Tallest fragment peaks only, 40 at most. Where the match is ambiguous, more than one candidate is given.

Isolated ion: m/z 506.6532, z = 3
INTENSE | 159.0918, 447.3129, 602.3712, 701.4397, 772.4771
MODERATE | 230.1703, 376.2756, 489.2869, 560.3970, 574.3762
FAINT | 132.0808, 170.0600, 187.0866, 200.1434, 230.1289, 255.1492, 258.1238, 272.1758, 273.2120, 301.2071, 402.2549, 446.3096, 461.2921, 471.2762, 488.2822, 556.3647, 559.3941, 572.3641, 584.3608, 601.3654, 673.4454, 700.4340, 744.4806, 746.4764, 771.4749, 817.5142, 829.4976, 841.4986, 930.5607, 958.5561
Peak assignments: 159.0918 [imm(W)] | 230.1289 [internal AW-CO] | 230.1703 [tag ion] | 258.1238 [internal AW] | 273.2120 [a_1+] | 301.2071 [b_1+] | 376.2756 [y_1+] | 402.2549 [b_2+] | 447.3129 [y_2+] | 461.2921 [a_3+] | 471.2762 [b_3-H2O+] | 489.2869 [b_3+] | 560.3970 [y_3+] | 574.3762 [a_4+] | 584.3608 [b_4-H2O+] | 602.3712 [b_4+] | 673.4454 [a_5+] | 701.4397 [b_5+] | 744.4806 [a_6+] | 746.4764 [y_4+] | 772.4771 [b_6+] | 817.5142 [y_5+] | 930.5607 [a_7+] | 958.5561 [b_7+]
Call: [TMT6plex]-ATSIVAWLAK[TMT6plex] (confidence 99%)
Mods: a TMT 6/10/11-plex tag on the N-terminus and a TMT 6/10/11-plex tag on K10; Mass error: -0.3 ppm; Backbone bonds with an ion: 9 of 9; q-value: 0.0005; Source protein: Alpha-2-macroglobulin-like protein 1 (A2ML1, A8K2U0); Organism: Homo sapiens; Measured neutral mass: 1516.938 Da; Order not shown by the fragments: none

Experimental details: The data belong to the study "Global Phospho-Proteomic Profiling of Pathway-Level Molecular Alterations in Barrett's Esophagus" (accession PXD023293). Sample: Homo sapiens. Conditions of this sample: material: esophageal biopsy; multiplexed: Barrett's esophagus, paired adjacent normal and non-Barrett's control biopsies. For digestion, trypsin was used. MS/MS acquired on Q Exactive HF-X. Peaks come from MaxQuant's processed lists, in which most multiply charged fragments are given as 1+.